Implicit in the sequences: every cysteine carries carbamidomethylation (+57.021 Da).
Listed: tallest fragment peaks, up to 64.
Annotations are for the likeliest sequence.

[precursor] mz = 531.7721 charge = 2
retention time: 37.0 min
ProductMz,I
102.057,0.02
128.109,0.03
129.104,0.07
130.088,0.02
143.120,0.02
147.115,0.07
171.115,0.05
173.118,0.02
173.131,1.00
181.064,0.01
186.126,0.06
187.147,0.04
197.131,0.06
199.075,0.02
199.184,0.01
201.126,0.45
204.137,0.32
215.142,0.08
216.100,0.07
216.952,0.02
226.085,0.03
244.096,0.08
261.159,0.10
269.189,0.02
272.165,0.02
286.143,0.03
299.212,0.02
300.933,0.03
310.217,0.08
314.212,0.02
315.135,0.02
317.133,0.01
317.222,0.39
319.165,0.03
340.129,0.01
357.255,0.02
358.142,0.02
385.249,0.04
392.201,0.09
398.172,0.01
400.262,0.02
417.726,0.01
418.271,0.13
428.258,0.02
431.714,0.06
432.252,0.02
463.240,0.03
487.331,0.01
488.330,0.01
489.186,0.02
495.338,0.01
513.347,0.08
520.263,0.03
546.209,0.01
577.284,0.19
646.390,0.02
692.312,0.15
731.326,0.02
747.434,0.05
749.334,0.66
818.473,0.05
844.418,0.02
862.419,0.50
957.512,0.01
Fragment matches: y1 = 147.115, y2 = 204.137, y3 = 261.159, y4 = 392.201, y5 = 463.240, y6 = 520.263, y7 = 577.284, y8 = 692.312, y9 = 749.334, y10 = 862.419, y10++ = 431.714, b2 = 201.126, b3 = 314.212, y1-H2O = 129.104, y1-NH3 = 130.088, y2-H2O = 186.126, y9-H2O = 731.326, a2 = 173.131, internal-IG-CO = 143.120, internal-IG = 171.115, internal-IGD = 286.143, internal-GGAM = 317.133
Best candidate: SIIGDGGAMGGK, 99%
PTMs: none
Molecular formula: C43H75N13O16S
Calculated mass: 1061.5175 Da
Cleavages seen: 10 of 11
From protein: Proline--tRNA ligase (proS, A0AAW8RAA0)
Organism: Carnobacterium divergens
Neutral mass: 1061.530 Da
Stretches of unproven order: S1-I2
Likely also present: NEATITLDGK/2 at m/z 531.28, with b2 = 244.096, b3 = 315.135, y3 = 319.165, y4 = 432.252, y6 = 646.390, y7 = 747.434, y8 = 818.473

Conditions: Conditions of this sample: material: bacterial cells; medium: meat simulation medium; time: exponential growth phase. Protease used: trypsin. Acquisition: HCD on Q Exactive HF-X.